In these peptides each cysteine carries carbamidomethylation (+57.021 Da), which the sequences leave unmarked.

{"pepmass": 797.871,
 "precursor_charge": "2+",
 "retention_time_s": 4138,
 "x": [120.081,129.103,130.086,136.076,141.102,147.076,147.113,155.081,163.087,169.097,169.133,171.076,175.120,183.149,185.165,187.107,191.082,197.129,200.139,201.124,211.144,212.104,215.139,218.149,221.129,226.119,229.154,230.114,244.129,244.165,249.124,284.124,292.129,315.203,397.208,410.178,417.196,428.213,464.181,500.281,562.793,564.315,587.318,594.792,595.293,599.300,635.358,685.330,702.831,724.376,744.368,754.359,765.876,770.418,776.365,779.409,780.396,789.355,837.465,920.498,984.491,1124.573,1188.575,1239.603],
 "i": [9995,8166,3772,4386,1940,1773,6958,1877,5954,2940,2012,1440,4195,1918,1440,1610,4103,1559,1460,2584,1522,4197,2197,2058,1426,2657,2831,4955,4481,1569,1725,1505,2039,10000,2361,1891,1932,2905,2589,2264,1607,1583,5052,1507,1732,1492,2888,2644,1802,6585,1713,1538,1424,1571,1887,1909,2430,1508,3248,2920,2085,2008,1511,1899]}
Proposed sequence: (+43.01)-FTDGFM(+15.99)IHSGQPAK - probable
PTMs: carbamylation on the N-terminus and oxidation on M6
Elemental formula: C70H103N19O22S
Calculated mass: 1593.7246 Da
Matched intensity: 57%
Bonds covered: 12 of 13
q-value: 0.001
Observed mass: 1593.727 Da
Order not shown by the fragments: G10-Q11
Identified fragments: y1 = 147.11, y2 = 218.15, y3 = 315.20, y5 = 500.28, y6 = 587.32, y7 = 724.38, y8 = 837.47, y9 = 984.49, y11 = 1188.58, y11(2+) = 594.79, y13(2+) = 702.83, b1 = 191.08, b2 = 292.13, b4 = 464.18, y1-H2O = 129.10, y1-NH3 = 130.09, y2-H2O = 200.14, y2-NH3 = 201.12, y9-CH4SO = 920.50, y11-CH4SO(2+) = 562.79, y12-CH4SO = 1239.60, a1 = 163.09, precursor-NH3(2+) = 789.36, internal PA-CO = 141.10, internal PA = 169.10, internal QP = 226.12, internal HSGQ = 410.18, immonium F = 120.08, y11(2+) 13C = 595.29

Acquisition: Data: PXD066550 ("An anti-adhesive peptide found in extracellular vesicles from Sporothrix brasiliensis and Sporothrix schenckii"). The sample was prepared from Sporothrix sp. Peptides were generated by digestion with trypsin. MS2 spectra: HCD, acquired on Orbitrap Exploris 480.